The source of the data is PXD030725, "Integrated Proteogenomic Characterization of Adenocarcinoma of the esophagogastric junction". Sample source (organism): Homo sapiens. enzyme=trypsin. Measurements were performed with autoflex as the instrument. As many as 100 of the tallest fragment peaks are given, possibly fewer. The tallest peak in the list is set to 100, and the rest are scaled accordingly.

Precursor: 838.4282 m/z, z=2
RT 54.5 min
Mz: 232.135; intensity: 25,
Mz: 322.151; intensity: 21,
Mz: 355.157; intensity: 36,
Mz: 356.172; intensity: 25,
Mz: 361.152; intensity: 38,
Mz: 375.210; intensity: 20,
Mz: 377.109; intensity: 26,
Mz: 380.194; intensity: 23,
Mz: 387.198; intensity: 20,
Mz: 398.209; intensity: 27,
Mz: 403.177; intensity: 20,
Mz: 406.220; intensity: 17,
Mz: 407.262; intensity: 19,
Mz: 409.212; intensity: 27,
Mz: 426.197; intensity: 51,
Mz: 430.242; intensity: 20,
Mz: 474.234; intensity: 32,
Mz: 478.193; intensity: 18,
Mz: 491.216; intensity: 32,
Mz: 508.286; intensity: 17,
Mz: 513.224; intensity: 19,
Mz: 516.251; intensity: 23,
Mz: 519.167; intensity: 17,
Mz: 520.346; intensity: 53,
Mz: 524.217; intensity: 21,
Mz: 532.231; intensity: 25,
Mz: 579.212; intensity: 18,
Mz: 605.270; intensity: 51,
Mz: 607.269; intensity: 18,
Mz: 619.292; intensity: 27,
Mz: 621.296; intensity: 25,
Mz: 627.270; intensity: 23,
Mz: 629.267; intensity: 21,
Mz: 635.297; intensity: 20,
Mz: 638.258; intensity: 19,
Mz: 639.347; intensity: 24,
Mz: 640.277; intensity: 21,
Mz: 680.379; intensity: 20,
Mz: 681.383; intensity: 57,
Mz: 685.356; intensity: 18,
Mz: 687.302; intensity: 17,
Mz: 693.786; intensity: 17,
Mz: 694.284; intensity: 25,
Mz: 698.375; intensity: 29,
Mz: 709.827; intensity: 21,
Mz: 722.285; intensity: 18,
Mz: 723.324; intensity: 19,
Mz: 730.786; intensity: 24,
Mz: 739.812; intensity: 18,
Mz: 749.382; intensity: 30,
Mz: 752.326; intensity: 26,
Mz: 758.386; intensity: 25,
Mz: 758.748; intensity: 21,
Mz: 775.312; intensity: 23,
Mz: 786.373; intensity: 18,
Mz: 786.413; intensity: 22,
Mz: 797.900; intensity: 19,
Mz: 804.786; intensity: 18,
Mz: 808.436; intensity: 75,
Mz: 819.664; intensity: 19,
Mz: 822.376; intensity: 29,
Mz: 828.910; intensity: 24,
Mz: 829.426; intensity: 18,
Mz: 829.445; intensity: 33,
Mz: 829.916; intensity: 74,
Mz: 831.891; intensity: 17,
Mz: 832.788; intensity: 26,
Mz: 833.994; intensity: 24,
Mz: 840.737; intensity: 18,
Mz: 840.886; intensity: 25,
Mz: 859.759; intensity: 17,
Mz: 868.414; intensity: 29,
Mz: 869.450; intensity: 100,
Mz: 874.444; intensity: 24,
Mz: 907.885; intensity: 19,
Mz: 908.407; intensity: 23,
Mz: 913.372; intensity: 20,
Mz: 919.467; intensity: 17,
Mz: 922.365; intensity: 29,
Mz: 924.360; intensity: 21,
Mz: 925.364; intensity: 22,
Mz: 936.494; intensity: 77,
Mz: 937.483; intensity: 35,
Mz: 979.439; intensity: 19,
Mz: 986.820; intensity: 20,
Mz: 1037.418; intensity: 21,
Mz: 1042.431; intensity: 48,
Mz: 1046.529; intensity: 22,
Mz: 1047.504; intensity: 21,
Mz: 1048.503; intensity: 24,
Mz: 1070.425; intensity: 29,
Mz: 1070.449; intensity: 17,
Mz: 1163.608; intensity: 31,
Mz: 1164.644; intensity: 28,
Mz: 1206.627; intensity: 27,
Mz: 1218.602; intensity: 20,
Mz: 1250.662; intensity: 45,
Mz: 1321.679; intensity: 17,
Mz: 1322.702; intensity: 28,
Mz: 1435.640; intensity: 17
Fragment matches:
- 355.157: b4
- 407.262: y3
- 426.197: b5
- 513.224: b6
- 520.346: y4
- 627.270: b7
- 680.379: y5
- 723.324: b8-NH3
- 808.436: y6
- 829.426: precursor-H2O^2
- 829.916: precursor-NH3^2
- 868.414: b9
- 919.467: y7-NH3
- 936.494: y7
- 979.439: b10-NH3
- 1163.608: y9
- 1250.662: y10
- 1321.679: y11
Assignment: GPEAASNIQQC(cam)LFLK - confident
Modifications: carbamidomethylation on C11
Formula: C73H118N20O23S
Mass error: +1.1 ppm
Matched intensity: 24%
Bonds covered: 9 of 14
From protein: E3 ubiquitin-protein ligase TRIM32 (TRIM32, Q13049)
Location: 345-359
Observed mass: 1674.842 Da
Order not fixed by the main ion series: G1-A4, F13-K15